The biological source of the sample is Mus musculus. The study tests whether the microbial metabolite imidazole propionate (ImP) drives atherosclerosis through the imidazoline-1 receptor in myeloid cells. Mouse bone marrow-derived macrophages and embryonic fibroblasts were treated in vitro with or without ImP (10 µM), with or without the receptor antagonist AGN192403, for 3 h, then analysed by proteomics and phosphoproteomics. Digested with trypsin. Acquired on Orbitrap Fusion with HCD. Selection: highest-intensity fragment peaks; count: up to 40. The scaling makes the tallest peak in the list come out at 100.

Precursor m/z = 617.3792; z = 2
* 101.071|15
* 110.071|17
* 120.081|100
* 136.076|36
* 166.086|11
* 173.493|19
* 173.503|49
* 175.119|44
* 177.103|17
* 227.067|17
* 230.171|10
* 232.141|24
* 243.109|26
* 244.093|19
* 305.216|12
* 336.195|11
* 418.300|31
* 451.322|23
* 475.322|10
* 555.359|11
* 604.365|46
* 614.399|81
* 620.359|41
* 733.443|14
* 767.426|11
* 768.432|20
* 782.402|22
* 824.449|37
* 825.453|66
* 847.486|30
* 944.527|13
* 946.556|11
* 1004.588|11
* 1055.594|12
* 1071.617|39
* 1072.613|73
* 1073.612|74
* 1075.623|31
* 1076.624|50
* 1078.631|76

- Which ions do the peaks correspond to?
  175.119 y(1) +R
614.399 y(5)
620.359 b(3) +(+304.21)-SLD
733.443 b(4) +I
847.486 b(5) +N
946.556 b(6) +V
305.216 whole tag

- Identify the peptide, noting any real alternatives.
  (+304.21)-SLDINVLR
Estimated confidence: 98%